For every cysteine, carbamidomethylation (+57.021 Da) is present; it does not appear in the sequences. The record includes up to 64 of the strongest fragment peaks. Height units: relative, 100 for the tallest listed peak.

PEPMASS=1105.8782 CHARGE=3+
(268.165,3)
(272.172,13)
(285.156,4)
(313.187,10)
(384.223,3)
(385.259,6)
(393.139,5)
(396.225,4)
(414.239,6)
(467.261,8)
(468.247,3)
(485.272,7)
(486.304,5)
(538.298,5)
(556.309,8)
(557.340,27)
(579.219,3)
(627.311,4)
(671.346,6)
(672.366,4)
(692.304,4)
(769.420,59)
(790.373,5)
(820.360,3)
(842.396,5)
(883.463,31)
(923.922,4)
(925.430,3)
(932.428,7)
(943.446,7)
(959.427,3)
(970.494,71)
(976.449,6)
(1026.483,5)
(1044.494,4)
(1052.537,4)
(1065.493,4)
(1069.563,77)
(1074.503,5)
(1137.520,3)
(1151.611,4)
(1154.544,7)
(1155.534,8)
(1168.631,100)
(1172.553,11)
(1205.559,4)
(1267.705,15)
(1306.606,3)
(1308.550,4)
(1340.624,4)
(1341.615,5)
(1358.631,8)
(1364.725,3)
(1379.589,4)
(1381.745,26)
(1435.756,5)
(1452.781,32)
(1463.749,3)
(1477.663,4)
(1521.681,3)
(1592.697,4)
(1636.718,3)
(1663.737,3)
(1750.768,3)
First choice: AQLTAADGNTTGAWYDNIANVVVSNPDATLPR
Confidence: 99%
Other contenders: none in contention
Molecular formula: C143H223N41O50 | Theoretical neutral mass: 3314.6167 Da | Intensity explained: 87% | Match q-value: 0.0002 | Protein match: TonB-dependent receptor, plug (PBR_0363, D8DY14) | Precursor neutral mass: 3314.613 Da | Order not shown by the fragments: A1-L3, T4-A5, D7-N9, G12-A13, P31-R32
Peak identities: y11 (1168.631); y10 (1069.563); y9 (970.494); y7 (769.420); y14 (1452.781); y8 (883.463); y5 (557.340); y13 (1381.745); y12 (1267.705); y2 (272.172); b13 (1172.553); b3 (313.187); b14 (1358.631); b13-NH3 (1155.534); b5-H2O (467.261); b6 (556.309); b5 (485.272); b10 (943.446); b13-H2O (1154.544); y3 (385.259); b14-NH3 (1341.615); y14-NH3 (1435.756); int YDN (393.139); y4 (486.304); b9 (842.396); b11-H2O (1026.483); b6-H2O (538.298); y11-NH3 (1151.611); b4-H2O (396.225); b11 (1044.494); y10-NH3 (1052.537); int ANV (285.156); y6 (672.366); b14-H2O (1340.624); b5-NH3 (468.247); b15 (1521.681); b17 (1750.768); y13-NH3 (1364.725); b16 (1636.718); int ANVV (384.223); int WYDN (579.219); b10-H2O (925.430)

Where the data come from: Species: Segatella baroniae B14. The sample: strain: B14; material: cells; medium: M2-B. Proteolytic enzyme: trypsin. Peptides were fragmented with HCD and the spectra were recorded on Q Exactive HF.